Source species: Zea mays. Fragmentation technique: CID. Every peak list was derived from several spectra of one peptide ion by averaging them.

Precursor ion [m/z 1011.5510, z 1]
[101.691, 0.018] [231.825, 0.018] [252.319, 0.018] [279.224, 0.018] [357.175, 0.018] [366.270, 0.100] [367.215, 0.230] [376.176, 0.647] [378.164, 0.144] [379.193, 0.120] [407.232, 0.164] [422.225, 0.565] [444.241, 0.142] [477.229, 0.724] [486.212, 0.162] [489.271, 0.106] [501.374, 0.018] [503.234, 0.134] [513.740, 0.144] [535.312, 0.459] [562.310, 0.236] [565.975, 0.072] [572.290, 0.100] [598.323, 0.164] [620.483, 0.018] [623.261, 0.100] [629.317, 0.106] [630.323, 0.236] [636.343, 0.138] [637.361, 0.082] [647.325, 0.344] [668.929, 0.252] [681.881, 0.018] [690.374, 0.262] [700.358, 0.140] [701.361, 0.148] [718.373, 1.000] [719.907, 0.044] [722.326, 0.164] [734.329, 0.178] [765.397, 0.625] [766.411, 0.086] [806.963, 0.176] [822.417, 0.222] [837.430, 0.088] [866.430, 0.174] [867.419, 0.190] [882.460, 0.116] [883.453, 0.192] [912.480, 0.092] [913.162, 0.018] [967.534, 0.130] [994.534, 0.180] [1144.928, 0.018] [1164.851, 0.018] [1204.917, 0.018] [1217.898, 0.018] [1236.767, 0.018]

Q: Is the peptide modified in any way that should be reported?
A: Nope.

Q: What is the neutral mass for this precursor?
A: It comes to 1010.544 Da, via (m/z − 1.00728) × 1.

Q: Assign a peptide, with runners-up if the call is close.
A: VFETIGAFK (confident, 99%)

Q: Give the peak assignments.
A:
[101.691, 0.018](?) [231.825, 0.018](?) [252.319, 0.018](?) [279.224, 0.018](?) [357.175, 0.018](?) [366.270, 0.100](?) [367.215, 0.230](?) [376.176, 0.647](b3) [378.164, 0.144](?) [379.193, 0.120](?) [407.232, 0.164](?) [422.225, 0.565](y4) [444.241, 0.142](?) [477.229, 0.724](b4) [486.212, 0.162](?) [489.271, 0.106](?) [501.374, 0.018](?) [503.234, 0.134](?) [513.740, 0.144](?) [535.312, 0.459](y5) [562.310, 0.236](?) [565.975, 0.072](?) [572.290, 0.100](b5-H2O) [598.323, 0.164](?) [620.483, 0.018](?) [623.261, 0.100](?) [629.317, 0.106](b6-H2O) [630.323, 0.236](?) [636.343, 0.138](y6) [637.361, 0.082](?) [647.325, 0.344](b6) [668.929, 0.252](?) [681.881, 0.018](?) [690.374, 0.262](a7) [700.358, 0.140](b7-H2O) [701.361, 0.148](?) [718.373, 1.000](b7) [719.907, 0.044](?) [722.326, 0.164](?) [734.329, 0.178](?) [765.397, 0.625](y7) [766.411, 0.086](y7 13C) [806.963, 0.176](?) [822.417, 0.222](?) [837.430, 0.088](?) [866.430, 0.174](?) [867.419, 0.190](?) [882.460, 0.116](?) [883.453, 0.192](?) [912.480, 0.092](y8) [913.162, 0.018](?) [967.534, 0.130](?) [994.534, 0.180](parent-NH3) [1144.928, 0.018](?) [1164.851, 0.018](?) [1204.917, 0.018](?) [1217.898, 0.018](?) [1236.767, 0.018](?)

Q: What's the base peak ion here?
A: Identity of m/z 718.373: b7 - the first 7 residues (VFETIGA), charge 1+.

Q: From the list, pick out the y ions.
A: y4, y5, y6, y7 and y8.